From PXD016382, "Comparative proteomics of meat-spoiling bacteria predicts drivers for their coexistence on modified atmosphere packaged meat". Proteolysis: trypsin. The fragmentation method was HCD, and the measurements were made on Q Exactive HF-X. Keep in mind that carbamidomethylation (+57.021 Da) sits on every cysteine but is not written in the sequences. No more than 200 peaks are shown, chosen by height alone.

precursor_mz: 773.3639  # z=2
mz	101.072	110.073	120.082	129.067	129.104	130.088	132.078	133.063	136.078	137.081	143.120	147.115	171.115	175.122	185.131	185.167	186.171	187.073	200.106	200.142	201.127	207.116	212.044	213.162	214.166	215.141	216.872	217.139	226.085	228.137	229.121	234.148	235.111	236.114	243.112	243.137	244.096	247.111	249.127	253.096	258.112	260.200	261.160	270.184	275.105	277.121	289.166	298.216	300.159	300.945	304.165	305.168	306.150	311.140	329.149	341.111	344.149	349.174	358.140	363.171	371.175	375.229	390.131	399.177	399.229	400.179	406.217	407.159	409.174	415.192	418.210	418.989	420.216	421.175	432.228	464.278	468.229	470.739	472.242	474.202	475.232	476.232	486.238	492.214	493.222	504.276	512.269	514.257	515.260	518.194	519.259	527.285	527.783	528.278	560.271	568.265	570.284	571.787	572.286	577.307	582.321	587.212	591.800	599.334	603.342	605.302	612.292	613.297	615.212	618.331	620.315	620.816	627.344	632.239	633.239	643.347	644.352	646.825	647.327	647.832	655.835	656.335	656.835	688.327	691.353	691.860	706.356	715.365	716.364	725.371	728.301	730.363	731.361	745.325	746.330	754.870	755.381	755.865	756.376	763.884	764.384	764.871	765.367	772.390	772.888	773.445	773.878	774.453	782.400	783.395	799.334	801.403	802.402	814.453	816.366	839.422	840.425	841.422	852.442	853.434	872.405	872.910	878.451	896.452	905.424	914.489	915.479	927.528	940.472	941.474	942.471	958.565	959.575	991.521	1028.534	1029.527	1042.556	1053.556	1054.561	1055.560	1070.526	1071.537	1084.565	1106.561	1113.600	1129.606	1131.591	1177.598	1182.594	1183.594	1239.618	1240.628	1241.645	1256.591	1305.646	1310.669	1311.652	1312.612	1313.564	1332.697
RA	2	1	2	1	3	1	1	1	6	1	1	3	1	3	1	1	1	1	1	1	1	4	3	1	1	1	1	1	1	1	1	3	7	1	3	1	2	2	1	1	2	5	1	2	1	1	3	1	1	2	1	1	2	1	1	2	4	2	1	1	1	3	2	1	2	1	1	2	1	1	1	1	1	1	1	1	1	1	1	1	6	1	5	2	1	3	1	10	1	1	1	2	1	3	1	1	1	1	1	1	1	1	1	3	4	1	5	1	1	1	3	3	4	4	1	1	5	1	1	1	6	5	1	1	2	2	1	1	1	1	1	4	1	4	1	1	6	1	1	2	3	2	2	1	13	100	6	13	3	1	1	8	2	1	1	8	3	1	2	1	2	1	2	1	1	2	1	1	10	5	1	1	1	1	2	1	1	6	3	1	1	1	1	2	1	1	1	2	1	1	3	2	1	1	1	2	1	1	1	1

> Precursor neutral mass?
Multiplying (m/z − 1.00728) by 2 gives a neutral mass of 1544.713 Da.

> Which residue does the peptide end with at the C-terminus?
That is lysine (K).

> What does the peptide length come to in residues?
13 residues long.

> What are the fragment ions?
101.072 Imm-Q, 110.073 Imm-H, 129.104 y1-H2O, 130.088 y1-NH3, 136.078 Imm-Y, 137.081 Imm-Y isotope, 147.115 y1, 234.148 y2, 247.111 a2, 275.105 b2, 349.174 y3, 358.140 int(DQN), 390.131 b3, 407.159 int(YDQ), 468.229 y4-H2O, 486.238 y4, 518.194 b4, 570.284 y10-NH3^2+, 615.212 b5-NH3, 632.239 b5, 633.239 b5 isotope, 728.301 b6-NH3, 730.363 y6, 731.361 y6 isotope, 745.325 b6, 746.330 b6 isotope, 799.334 b7-NH3, 801.403 y7, 802.402 y7 isotope, 816.366 b7, 914.489 y8, 1028.534 y9

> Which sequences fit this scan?
(-17.03)-QYDQNIAMIHDSK, confident, 99%

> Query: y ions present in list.
y1, y2, y3, y4, y6, y7, y8 and y9.

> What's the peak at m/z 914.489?
The signal at m/z 914.489 is annotated y8: the last 8 residues (IAMIHDSK), charge 1+.

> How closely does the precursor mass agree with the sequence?
Compared with the calculated m/z (773.3537), the error amounts to +13.1 ppm.

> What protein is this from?
MurR/RpiR family transcriptional regulator (RAK27_02160, A0AAW9K2C0, Carnobacterium maltaromaticum), residues 263 to 275.